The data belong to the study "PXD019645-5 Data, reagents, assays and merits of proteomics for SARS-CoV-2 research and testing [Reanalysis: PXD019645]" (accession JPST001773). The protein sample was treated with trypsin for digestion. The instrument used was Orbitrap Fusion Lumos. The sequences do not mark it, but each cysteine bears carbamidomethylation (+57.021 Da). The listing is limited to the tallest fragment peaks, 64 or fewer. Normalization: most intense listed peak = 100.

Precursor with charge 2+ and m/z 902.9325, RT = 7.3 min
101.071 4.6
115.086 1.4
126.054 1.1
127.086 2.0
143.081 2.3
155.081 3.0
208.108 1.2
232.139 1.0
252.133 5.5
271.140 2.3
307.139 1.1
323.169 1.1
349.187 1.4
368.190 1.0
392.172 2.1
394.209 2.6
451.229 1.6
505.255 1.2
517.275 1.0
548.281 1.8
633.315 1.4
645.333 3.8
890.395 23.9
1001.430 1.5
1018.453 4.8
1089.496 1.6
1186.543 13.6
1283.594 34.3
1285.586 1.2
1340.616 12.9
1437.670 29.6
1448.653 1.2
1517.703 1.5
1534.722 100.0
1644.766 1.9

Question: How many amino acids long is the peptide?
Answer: It contains 17 residues.

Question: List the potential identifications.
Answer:
  AAQPPGPPAQPCQLCGR, very high

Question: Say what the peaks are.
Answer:
ion	m/z
immonium Q	101.071
a2	115.086
int PG-CO	127.086
b2	143.081
int PG	155.081
y2	232.139
int PPG	252.133
b3	271.140
int QPP	323.169
int PPGP	349.187
b4	368.190
y3	392.172
int AQPP	394.209
y4	505.255
int PPGPPA	517.275
int PGPPAQ	548.281
y5	633.315
y7	890.395
y8-NH3	1001.430
y8	1018.453
y9	1089.496
y10	1186.543
y11	1283.594
y12	1340.616
y13	1437.670
y14-NH3	1517.703
y14	1534.722

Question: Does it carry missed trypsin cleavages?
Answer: No.